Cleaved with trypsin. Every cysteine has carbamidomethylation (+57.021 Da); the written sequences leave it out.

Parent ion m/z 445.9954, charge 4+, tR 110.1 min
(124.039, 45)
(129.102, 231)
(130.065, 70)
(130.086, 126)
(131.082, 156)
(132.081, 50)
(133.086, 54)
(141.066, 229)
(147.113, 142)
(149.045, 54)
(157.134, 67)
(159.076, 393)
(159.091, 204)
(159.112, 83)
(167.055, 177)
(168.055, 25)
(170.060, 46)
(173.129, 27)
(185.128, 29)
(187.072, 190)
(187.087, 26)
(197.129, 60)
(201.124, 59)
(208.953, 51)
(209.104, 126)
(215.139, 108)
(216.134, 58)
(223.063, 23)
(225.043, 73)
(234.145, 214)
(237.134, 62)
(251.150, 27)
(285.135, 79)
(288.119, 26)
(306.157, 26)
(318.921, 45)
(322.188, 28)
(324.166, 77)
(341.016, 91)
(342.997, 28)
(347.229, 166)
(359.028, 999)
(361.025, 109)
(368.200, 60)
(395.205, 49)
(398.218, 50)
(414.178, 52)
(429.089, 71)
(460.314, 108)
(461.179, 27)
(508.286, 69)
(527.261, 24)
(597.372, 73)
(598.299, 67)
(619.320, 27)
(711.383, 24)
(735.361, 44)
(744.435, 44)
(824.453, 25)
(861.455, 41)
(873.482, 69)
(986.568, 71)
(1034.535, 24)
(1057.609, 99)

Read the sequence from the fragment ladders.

In neutral form, the 4+ precursor at m/z 445.9954 has a mass of 1779.952 Da.

The y-ion series, read from the C-terminus, with a start of 19.018 (water plus a proton):
y1 147.113: +128.095 = K
y2 234.145: +87.032 = S
y3 347.229: +113.084 = L/I
y4 460.314: +113.085 = L/I
y5 597.372: +137.058 = H
y6 744.435: +147.063 = F
y7 873.482: +129.047 = E
y8 986.568: +113.086 = L/I
y9 1057.609: +71.041 = A
From the last y ion up to MH+: 723.35 = an unassigned stretch

b-ion series, N-terminus onward, starting at 1.007 (a proton):
b2 159.076: +158.069 = a gap (could be A + S, or G + T, in either order)
b3 288.119: +129.043 = E

Across the two ladders, b 288.119 to the complement of y 1057.609: 436.24 = an unassigned stretch

That gives <gap 158.069>E<gap 436.24>ALEFHLLSK; these steps do not settle the rest. I and L are not distinguished.

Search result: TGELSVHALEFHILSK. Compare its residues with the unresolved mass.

The gap of 158.069 is TG, calculated 158.069.
The gap of 436.24 is LSVH, calculated 436.243.
Its calculated mass is 1779.952 Da, and the precursor gives 1779.952.

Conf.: 99%
Fragment annotation: 159.076 [b2] | 129.102 [y1-18] | 141.066 [b2-18] | 234.145 [y2] | 347.229 [y3] | 131.082 [a2] | 147.113 [y1] | 130.086 [y1-17] | 460.314 [y4] | 1057.609 [y9] | 324.166 [int(SVH)] | 597.372 [y5] | 986.568 [y8] | 873.482 [y7] | 216.134 [y2-18] | 414.178 [int(EFH)] | 398.218 [int(FHI)] | 395.205 [int(SVHA)] | 744.435 [y6] | 322.188 [int(HAL)] | 288.119 [b3] | 306.157 [int(SVH-18)] | 527.261 [int(LEFH)]